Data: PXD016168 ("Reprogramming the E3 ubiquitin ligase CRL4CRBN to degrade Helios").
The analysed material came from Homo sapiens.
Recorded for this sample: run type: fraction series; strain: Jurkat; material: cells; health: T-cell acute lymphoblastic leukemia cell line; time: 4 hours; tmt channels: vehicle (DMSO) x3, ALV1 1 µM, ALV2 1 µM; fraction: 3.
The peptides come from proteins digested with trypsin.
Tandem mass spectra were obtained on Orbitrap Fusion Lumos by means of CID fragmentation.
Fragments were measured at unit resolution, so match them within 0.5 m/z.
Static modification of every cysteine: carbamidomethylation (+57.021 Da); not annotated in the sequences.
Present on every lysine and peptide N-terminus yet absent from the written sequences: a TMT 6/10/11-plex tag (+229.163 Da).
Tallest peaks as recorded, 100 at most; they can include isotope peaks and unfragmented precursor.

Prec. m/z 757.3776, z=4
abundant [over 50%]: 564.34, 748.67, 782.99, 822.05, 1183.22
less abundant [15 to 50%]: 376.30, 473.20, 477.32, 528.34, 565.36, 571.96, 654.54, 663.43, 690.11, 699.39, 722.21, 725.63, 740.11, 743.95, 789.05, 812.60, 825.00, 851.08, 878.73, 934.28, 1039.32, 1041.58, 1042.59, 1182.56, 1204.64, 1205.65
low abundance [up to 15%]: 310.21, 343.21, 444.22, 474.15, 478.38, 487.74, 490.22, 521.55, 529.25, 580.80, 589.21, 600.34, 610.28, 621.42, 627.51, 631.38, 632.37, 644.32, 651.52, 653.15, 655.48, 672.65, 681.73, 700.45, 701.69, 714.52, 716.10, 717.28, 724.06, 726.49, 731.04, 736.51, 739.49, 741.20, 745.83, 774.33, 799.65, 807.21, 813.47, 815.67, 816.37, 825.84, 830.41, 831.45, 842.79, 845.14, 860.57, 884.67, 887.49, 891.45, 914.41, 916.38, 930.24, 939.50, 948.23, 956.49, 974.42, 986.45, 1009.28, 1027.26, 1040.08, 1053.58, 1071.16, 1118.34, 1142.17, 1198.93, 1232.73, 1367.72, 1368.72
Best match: ESEAQISWFAPEDHGYGTEVSTK
Estimated confidence: 0.99
Runners-up: none in contention
Matched intensity: 22% | Cleavages seen: 10 of 22 | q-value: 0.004 | From protein: ATP-dependent DNA/RNA helicase DHX36 (DHX36, Q9H2U1) | Protein's organism: Homo sapiens | Measured neutral mass: 3025.481 Da | Order not fixed by the main ion series: E1-Q5, F9-A10, P11-Y16, G17-E19
Fragment annotation: 376.30 (y1) | 477.32 (y2) | 478.38 (y2 13C) | 564.34 (y3) | 565.36 (y3 13C) | 654.54 (y10(2+) or b9(2+)) | 663.43 (y4) | 690.11 (b10(2+)) | 774.33 (b5) | 825.00 (y13(2+)) | 860.57 (y14(2+) or b13(2+)) | 887.49 (b6) | 934.28 (y15(2+)) | 956.49 (b7-H2O) | 974.42 (b7) | 1027.26 (y16(2+)) | 1039.32 (b16(2+)) | 1118.34 (b18(2+) or y18-H2O(2+))